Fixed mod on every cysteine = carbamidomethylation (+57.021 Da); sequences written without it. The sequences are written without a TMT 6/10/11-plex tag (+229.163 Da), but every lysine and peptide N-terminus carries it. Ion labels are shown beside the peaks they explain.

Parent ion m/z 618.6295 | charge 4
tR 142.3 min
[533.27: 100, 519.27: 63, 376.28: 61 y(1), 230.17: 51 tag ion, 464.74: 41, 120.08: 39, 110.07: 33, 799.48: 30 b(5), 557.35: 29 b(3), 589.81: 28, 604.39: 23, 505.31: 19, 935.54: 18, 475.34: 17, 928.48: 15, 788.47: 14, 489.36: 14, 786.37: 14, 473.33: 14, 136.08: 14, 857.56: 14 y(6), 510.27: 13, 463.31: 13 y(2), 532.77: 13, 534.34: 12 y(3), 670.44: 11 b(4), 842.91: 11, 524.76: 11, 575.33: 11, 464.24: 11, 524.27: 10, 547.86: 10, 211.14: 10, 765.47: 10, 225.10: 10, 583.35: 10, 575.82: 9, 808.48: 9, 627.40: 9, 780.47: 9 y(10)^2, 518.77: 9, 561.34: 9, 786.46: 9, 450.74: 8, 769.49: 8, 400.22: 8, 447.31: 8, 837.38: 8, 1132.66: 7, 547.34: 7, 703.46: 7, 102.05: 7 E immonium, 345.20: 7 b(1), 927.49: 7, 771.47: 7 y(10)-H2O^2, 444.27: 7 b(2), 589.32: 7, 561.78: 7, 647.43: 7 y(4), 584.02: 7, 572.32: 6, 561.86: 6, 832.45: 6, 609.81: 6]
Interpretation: DVIIEIEDTKPLLASK
Confidence in the match: confident
Next best: none
Modifications: only the fixed ones
Calculated monoisotopic mass: 2470.4867 Da
Intensity explained: 26%
Bonds covered: 11 of 15
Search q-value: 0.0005
Source protein: C2 domain-containing protein (MYOF, A0ABI7XJ63)
Location: 1427-1442
Order not fixed by the main ion series: E7-K10, P11-L12
Apparently also in the isolation window: LLTSSGFITVEVK (3+, m/z 618.05): y(2) at 475.34, y(3) at 604.39, y(4) at 703.46, b(6) at 788.47, b(7) at 935.54

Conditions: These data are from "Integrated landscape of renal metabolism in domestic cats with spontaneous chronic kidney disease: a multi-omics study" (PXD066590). Organism(s): Felis catus. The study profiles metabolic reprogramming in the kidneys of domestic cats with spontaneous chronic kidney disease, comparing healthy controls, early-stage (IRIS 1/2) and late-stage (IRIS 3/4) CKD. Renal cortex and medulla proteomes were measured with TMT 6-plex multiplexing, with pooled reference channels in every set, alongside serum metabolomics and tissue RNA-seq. Proteolytic enzyme: trypsin. MS/MS acquired on Orbitrap Fusion Lumos.